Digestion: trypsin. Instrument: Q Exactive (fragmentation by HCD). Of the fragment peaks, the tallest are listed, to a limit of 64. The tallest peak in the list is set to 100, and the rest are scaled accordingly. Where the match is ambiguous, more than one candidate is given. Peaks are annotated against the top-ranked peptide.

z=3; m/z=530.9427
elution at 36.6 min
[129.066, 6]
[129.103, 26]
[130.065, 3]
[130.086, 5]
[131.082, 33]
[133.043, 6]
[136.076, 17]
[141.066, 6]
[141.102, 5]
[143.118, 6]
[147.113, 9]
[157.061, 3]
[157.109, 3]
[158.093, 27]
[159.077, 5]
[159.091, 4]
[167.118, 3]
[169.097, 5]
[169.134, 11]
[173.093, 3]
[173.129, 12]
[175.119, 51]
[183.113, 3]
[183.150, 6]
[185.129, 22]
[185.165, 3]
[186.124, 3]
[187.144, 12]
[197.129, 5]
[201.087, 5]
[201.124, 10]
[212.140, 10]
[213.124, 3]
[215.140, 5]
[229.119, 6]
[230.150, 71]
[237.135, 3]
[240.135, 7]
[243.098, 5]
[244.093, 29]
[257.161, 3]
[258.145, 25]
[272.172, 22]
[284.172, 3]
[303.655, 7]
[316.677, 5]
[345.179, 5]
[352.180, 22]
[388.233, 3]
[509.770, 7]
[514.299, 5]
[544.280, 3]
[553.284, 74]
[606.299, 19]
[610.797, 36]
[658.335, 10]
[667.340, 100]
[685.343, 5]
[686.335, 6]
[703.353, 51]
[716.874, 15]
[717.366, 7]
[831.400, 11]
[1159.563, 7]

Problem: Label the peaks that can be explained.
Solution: 175.119 = y1; 316.677 = y5^2+; 509.770 = y9^2+; 553.284 = y10^2+; 610.797 = y11^2+; 667.340 = y12^2+; 716.874 = y13^2+; 159.077 = b1; 258.145 = b2; 157.109 = y1-H2O; 158.093 = y1-NH3; 831.400 = y7-NH3; 544.280 = y10-H2O^2+; 658.335 = y12-H2O^2+; 240.135 = b2-H2O; 131.082 = a1; 230.150 = a2; 173.129 = internal IS-CO; 183.113 = internal IS-H2O; 201.124 = internal IS; 229.119 = internal LD; 345.179 = internal SGIS

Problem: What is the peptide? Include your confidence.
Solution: (cam)-TVLDSGISEVRSDR, probable

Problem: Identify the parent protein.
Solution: Alpha-crystallin A chain (CRYAA, P02489), residues 55 to 68.

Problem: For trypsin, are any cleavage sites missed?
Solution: 1, namely after R11.

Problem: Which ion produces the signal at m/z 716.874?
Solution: m/z 716.874 is identified as y13^2+, representing the last 13 residues (VLDSGISEVRSDR), charge 2+.

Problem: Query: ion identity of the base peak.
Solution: m/z 667.340, ion y12^2+, the last 12 residues (LDSGISEVRSDR), charge 2+.